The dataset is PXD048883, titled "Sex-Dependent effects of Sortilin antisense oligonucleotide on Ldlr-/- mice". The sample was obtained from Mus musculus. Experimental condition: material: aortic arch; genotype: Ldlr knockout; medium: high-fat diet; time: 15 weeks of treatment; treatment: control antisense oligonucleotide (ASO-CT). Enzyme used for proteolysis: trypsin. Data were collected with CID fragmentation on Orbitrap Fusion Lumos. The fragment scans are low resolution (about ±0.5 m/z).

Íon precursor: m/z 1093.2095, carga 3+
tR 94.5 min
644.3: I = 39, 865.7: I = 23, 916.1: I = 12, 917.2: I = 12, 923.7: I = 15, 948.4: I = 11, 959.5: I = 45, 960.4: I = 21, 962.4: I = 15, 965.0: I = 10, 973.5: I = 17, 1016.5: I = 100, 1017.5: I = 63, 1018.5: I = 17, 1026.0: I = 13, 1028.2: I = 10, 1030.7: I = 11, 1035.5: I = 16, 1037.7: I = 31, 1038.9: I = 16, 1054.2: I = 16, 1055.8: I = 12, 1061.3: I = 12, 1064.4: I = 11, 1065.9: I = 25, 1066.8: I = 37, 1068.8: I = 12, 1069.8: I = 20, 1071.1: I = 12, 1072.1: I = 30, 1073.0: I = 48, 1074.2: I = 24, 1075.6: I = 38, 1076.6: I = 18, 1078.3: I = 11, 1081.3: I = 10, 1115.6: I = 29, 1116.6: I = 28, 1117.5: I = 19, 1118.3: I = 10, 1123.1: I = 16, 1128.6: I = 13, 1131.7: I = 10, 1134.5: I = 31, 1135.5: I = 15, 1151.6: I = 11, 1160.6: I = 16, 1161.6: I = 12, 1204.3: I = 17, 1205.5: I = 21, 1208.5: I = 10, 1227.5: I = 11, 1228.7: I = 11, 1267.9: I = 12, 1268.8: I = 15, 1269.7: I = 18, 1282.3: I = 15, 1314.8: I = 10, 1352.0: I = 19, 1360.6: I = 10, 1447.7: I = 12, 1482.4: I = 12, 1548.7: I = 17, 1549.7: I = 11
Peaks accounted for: 644.3 y6 | 959.5 y9 | 1016.5 y10 | 1115.6 y11 | 1228.7 y12 | 865.7 y16(2+) | 916.1 y17(2+) | 1035.5 b9 | 1134.5 b10 | 1205.5 b11 | 1447.7 b13 | 1548.7 b14 | 1131.7 b20(2+) | 1208.5 b22(2+) | 1282.3 b23(2+) | 1073.0 y20(2+) or b19-H2O(2+) | 960.4 y9+i | 1017.5 y10+i | 1135.5 b10+i | 1549.7 b14+i
Sequence: EALDNTVEYVAQNTPAM[Oxidation]WLVGPFAPGITEK
Estimated confidence: highly likely, 90%
Molecular formula: C148H225N35O47S; Calculated mass: 3276.6013 Da; Error: +1.6 ppm; Intensity explained: 43%; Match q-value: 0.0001; Source protein: Perilipin-3 (Plin3, Q9DBG5); Location: 403-432